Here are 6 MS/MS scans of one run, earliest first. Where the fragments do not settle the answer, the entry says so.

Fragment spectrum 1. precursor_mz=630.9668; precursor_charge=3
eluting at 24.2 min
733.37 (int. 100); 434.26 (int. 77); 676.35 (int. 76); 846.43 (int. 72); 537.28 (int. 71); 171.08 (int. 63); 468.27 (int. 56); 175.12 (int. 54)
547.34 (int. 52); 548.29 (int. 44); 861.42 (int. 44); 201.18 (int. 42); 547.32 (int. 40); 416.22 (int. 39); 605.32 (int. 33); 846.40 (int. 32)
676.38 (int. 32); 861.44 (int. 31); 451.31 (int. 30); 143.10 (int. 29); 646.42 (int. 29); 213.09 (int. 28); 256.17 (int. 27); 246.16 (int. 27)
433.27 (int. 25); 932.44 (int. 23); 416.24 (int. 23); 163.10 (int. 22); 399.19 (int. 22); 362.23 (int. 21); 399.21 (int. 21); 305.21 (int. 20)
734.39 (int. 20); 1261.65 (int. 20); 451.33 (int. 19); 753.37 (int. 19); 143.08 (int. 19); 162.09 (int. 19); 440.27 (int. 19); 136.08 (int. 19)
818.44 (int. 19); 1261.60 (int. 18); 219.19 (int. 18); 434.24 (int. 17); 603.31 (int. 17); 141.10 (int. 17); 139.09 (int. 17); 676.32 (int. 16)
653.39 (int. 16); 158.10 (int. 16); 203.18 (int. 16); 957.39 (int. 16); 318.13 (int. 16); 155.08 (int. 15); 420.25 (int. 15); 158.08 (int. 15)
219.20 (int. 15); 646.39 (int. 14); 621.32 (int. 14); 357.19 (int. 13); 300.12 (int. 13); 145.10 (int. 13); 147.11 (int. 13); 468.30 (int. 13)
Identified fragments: no ion series assigned
Top hit: not identified

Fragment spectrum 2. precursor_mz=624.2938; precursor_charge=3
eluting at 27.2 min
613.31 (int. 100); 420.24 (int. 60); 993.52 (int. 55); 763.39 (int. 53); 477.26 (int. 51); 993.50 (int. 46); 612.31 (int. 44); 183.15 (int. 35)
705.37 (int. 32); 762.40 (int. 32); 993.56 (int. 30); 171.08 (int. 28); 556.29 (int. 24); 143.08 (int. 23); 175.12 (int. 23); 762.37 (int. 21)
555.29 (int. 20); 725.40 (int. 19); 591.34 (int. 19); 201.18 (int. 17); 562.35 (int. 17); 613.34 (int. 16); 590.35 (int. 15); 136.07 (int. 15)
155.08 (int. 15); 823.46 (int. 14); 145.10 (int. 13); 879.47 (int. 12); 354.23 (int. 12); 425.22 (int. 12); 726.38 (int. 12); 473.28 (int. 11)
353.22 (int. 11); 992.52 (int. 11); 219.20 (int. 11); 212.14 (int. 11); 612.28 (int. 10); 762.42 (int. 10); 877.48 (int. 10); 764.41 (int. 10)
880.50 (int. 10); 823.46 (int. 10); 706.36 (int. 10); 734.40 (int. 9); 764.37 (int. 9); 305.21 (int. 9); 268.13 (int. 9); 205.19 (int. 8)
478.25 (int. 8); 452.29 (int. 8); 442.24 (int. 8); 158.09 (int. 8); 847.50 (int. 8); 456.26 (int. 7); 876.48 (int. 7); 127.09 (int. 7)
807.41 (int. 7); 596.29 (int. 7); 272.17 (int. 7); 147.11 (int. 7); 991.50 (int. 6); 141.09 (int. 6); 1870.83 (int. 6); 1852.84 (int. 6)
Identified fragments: no ion series assigned
Top hit: not identified

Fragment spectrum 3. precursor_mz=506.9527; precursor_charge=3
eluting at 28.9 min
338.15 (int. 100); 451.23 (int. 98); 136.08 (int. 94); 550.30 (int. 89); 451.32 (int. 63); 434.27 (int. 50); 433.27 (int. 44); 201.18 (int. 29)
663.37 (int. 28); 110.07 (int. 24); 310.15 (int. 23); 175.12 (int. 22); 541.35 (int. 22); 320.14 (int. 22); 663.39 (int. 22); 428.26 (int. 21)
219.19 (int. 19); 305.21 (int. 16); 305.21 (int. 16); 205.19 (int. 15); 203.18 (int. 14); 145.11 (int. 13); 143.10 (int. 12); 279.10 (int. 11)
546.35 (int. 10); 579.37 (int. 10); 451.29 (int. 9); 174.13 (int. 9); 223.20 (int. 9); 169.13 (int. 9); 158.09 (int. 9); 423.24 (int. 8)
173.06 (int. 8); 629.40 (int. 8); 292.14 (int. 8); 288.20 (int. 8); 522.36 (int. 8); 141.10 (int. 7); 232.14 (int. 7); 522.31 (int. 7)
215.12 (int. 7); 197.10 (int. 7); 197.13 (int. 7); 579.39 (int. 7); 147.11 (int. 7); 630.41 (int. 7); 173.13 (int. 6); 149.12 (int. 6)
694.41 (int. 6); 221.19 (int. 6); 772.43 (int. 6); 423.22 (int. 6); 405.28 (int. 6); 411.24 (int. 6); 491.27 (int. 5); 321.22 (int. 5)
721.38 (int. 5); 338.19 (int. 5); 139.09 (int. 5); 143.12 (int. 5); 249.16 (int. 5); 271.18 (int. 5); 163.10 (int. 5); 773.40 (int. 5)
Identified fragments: 110.07 -> Imm-H, 136.08 -> Imm-Y, 305.21 -> intact tag, 310.15 -> a3, 320.14 -> b3-H2O, 338.15 -> b3, 338.19 -> int. SHL, 451.23 -> b4, 451.32 -> y1, 522.36 -> y2, 550.30 -> b5, 579.37 -> y3, 663.39 -> b6, 694.41 -> y10-H2O²⁺
Top hit: [+42.0106]-ASHLVLYNGAK[+304.2054]
Chance of being right: 85%
Alternative assignments: none

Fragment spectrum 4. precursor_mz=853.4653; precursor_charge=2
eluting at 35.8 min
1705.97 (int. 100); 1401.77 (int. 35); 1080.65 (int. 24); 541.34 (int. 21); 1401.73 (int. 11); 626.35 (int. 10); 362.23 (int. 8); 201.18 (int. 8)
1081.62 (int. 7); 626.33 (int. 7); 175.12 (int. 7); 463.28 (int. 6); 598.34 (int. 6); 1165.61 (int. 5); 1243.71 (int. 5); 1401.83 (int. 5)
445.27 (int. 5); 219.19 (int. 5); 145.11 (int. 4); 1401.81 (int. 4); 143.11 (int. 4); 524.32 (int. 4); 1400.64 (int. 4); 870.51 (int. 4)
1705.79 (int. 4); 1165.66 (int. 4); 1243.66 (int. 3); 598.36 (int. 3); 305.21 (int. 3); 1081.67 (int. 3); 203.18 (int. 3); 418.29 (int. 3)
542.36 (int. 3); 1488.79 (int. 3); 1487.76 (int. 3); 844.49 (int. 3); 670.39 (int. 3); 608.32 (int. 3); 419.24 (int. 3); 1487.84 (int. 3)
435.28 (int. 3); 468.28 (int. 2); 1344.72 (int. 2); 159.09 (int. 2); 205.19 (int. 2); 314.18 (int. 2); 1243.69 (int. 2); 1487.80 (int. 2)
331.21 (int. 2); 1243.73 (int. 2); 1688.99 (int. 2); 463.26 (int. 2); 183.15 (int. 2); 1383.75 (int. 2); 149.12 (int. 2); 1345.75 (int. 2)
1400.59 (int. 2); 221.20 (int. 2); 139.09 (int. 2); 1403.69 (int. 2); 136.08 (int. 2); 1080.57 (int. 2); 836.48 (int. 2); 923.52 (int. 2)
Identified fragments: no ion series assigned
Top hit: no confident match

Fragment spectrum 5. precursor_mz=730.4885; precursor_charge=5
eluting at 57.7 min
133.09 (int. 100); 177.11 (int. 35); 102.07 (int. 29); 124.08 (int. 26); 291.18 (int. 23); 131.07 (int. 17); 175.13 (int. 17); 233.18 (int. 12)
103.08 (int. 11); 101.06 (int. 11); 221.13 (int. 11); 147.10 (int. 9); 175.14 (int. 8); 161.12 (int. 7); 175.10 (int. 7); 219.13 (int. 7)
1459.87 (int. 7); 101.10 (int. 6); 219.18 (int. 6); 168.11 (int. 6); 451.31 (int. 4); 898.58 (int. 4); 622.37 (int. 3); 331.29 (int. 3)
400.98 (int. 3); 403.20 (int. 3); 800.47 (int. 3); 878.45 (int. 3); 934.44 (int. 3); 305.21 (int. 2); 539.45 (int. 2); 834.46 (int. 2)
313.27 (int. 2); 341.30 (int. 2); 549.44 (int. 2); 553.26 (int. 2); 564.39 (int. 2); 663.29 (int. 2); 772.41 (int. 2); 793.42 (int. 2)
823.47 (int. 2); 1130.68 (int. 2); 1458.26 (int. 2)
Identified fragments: no ion series assigned
Top hit: no reliable match

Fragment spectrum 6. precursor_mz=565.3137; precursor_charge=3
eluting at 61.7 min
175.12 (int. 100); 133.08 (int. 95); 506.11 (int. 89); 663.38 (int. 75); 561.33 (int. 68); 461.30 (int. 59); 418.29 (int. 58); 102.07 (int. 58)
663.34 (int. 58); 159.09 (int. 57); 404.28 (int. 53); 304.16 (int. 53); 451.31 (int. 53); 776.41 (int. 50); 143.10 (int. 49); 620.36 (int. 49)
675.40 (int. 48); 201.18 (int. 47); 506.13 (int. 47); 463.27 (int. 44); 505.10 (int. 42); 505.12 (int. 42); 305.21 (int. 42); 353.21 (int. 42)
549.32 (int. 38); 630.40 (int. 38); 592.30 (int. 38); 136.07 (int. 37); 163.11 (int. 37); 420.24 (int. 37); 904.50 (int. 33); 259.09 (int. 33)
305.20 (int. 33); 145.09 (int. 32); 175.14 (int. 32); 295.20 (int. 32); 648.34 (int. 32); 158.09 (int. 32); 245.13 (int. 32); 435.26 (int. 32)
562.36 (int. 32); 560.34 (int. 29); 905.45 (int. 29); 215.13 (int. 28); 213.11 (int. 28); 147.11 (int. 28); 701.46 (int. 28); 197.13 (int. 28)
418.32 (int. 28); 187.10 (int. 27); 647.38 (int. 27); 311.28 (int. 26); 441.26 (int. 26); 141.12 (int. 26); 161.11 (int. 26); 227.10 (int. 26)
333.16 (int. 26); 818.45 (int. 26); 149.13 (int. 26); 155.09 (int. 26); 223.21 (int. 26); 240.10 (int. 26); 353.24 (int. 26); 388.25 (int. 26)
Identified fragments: no ion series assigned
Top hit: no reliable match

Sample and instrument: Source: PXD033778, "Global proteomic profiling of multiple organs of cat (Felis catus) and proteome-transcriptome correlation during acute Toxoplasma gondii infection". Organism of origin: Felis catus. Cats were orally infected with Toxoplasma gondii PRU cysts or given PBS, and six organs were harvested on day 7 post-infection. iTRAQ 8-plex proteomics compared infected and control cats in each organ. The sample: time: 7 days post-infection. Digestion protease: trypsin. MS instrument: TripleTOF 5600.